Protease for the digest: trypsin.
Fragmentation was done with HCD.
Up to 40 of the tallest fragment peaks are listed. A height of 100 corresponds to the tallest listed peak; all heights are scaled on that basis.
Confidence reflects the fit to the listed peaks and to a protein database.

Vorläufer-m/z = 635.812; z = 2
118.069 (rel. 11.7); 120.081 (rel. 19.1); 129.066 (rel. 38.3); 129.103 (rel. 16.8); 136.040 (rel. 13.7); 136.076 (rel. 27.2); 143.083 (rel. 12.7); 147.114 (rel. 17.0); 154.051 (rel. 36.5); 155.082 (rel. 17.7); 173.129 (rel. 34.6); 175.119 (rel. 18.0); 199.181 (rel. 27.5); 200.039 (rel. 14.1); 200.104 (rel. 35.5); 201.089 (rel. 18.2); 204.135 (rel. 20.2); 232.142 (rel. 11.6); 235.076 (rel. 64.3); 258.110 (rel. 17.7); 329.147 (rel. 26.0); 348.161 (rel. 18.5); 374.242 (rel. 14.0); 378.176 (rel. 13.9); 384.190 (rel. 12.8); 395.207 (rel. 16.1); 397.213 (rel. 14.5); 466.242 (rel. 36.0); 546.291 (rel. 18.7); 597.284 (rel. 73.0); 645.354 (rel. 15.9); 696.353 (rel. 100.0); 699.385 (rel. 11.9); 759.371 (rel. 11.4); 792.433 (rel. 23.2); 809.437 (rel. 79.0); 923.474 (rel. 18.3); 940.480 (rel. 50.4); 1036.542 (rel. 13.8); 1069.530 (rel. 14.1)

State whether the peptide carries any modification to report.
Yes. Modification list: oxidation on M2.

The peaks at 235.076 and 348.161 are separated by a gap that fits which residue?
The peaks are 113.085 apart, matching leucine or isoleucine (L/I) with residue mass 113.084.

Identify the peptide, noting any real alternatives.
SM(ox)IMFVGDGIGK
Chance of being right: 0.99
Close rivals: none in contention

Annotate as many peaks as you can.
{"147.11": "y1+", "204.14": "y2+", "374.24": "y4+", "546.29": "y6+", "645.35": "y7+", "792.43": "y8+", "923.47": "y9+", "1036.54": "y10+", "235.08": "b2+", "348.16": "b3+", "129.10": "y1-H2O+", "120.08": "immonium F"}
Further peaks fit a co-eluting peptide: AGAEMLVMAYGR, charge 2, m/z 634.81; its peaks: b2+ 129.07, y1+ 175.12, b3+ 200.10, y2+ 232.14, b4+ 329.15, y3+ 395.21, y4+ 466.24, y5+ 597.28, y6+ 696.35, y7+ 809.44, y8+ 940.48, y9+ 1069.53